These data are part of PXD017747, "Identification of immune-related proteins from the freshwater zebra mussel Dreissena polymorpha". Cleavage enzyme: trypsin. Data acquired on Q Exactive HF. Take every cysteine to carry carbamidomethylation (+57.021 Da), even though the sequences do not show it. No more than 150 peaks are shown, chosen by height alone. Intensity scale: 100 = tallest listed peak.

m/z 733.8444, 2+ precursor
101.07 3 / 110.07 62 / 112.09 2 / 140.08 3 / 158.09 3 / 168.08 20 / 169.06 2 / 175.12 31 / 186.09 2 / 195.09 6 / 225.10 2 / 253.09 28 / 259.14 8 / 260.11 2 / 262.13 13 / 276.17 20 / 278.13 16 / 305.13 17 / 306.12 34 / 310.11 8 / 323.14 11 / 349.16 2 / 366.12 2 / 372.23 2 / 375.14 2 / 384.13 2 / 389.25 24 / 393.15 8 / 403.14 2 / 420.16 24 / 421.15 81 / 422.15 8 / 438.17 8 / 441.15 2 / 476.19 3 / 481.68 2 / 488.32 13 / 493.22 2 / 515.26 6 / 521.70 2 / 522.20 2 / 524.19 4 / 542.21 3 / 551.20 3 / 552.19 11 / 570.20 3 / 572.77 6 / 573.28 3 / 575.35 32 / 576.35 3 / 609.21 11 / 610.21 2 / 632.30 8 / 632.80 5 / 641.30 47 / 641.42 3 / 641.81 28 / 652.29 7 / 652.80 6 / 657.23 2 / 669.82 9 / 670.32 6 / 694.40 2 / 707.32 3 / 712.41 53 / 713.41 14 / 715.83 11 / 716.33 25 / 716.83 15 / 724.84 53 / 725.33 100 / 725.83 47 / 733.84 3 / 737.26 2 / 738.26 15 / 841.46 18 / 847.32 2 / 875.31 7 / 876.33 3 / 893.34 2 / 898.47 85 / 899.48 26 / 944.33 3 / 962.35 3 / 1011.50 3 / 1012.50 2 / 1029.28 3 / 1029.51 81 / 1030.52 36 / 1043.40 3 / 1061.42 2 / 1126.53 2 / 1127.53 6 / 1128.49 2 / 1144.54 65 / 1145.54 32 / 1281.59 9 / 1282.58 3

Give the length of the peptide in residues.
It has 13 residues.

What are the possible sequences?
QGHDMGEHSVITR, secure, 99%

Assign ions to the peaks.
* 101.07 = a1
* 110.07 = H immonium
* 112.09 = R-NH3 immonium
* 158.09 = a2
* 168.08 = b2-H2O
* 169.06 = b2-NH3
* 175.12 = y1
* 186.09 = b2
* 195.09 = GH internal
* 225.10 = HS internal
* 253.09 = HD internal
* 259.14 = y2-NH3
* 276.17 = y2
* 305.13 = b3-H2O
* 306.12 = b3-NH3
* 310.11 = GHD internal
* 323.14 = b3
* 384.13 = HDM internal
* 389.25 = y3
* 420.16 = b4-H2O
* 421.15 = b4-NH3
* 422.15 = b4-NH3 13C
* 438.17 = b4
* 481.68 = b9-NH3++
* 488.32 = y4
* 515.26 = y9++
* 551.20 = b5-H2O
* 552.19 = b5-NH3
* 572.77 = y10++
* 573.28 = y10++ 13C
* 575.35 = y5
* 576.35 = y5 13C
* 609.21 = b6-NH3
* 610.21 = b6-NH3 13C
* 632.30 = y11-H2O++
* 632.80 = y11-H2O++ 13C
* 641.30 = y11++
* 641.81 = y11++ 13C
* 669.82 = y12++
* 670.32 = y12++ 13C
* 694.40 = y6-H2O
* 712.41 = y6
* 713.41 = y6 13C
* 724.84 = precursor-H2O++
* 725.33 = precursor-NH3++
* 725.83 = precursor-NH3++ 13C
* 733.84 = precursor++
* 737.26 = b7-H2O
* 738.26 = b7-NH3
* 841.46 = y7
* 875.31 = b8-NH3
* 898.47 = y8
* 899.48 = y8 13C
* 962.35 = b9-NH3
* 1011.50 = y9-H2O
* 1012.50 = y9-H2O 13C
* 1029.51 = y9
* 1030.52 = y9 13C
* 1061.42 = b10-NH3
* 1126.53 = y10-H2O
* 1144.54 = y10
* 1145.54 = y10 13C
* 1281.59 = y11
* 1282.58 = y11 13C

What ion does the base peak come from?
The m/z 725.33 peak is precursor-NH3++, meaning the whole peptide after loss of ammonia.